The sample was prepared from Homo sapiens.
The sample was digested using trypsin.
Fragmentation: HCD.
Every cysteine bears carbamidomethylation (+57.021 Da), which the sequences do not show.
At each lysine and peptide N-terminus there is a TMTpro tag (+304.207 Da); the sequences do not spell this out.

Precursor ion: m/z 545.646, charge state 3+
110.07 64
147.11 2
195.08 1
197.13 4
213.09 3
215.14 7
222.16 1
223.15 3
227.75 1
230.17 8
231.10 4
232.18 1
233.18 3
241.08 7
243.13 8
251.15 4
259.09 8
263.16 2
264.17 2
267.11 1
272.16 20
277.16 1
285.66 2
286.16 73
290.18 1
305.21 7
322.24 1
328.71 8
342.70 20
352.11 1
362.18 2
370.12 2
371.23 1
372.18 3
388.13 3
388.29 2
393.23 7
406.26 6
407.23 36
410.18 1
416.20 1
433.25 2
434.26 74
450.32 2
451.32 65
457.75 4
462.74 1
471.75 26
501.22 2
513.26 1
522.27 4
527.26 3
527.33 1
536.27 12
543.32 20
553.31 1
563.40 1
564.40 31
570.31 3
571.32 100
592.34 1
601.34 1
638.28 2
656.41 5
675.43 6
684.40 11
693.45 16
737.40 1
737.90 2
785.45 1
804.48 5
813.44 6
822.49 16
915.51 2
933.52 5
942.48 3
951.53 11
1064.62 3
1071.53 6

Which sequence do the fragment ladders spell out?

Neutral precursor mass: 1633.916 Da, from m/z 545.646 at charge 3+.

Stepping through the y ions from the C-terminus, beginning from water plus a proton (19.018):
y1 451.32: +432.30 = K(+304.21)
y2 564.40: +113.08 = L/I
y3 693.45: +129.05 = E
y4 822.49: +129.04 = E
y5 951.53: +129.04 = E
y6 1064.62: +113.09 = L/I
From the final y ion to the full peptide (MH+): 570.30 = tentatively E + H, after taking off the terminal +304.21, order unknown

Stepping through the b ions from the N-terminus, beginning from a proton (1.007):
b1 434.26: +433.25 = E with the terminal +304.21
b2 571.32: +137.06 = H
b3 684.40: +113.08 = L/I
b4 813.44: +129.04 = E
b5 942.48: +129.04 = E
b6 1071.53: +129.05 = E
Beyond the last b ion, up to the whole peptide (MH+, less water): 545.38 = tentatively K(+304.21) + L/I, order unknown

Spectrum assigned to EHLEEEIK (calc. 1633.917 Da). The ladders do not distinguish L from I.

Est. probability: 0.99
Ions assigned:
  110.07 H immonium
  215.14 int(LE-CO)
  223.15 int(HL-CO)
  231.10 int(EE-CO)
  241.08 int(EE-H2O)
  243.13 int(LE)
  251.15 int(HL)
  259.09 int(EE)
  277.16 b2-H2O(2+)
  286.16 b2(2+)
  305.21 tag ion
  342.70 b3(2+)
  370.12 int(EEE-H2O)
  372.18 int(LEE)
  388.13 int(EEE)
  406.26 a1
  407.23 b4(2+)
  434.26 b1
  451.32 y1
  462.74 b5-H2O(2+)
  471.75 b5(2+)
  501.22 int(LEEE)
  527.26 b6-H2O(2+)
  536.27 b6(2+)
  543.32 a2
  553.31 b2-H2O
  564.40 y2
  571.32 b2
  592.34 y7-H2O(2+)
  601.34 y7(2+)
  656.41 a3
  675.43 y3-H2O
  684.40 b3
  693.45 y3
  785.45 a4
  804.48 y4-H2O
  813.44 b4
  822.49 y4
  933.52 y5-H2O
  942.48 b5
  951.53 y5
  1064.62 y6
  1071.53 b6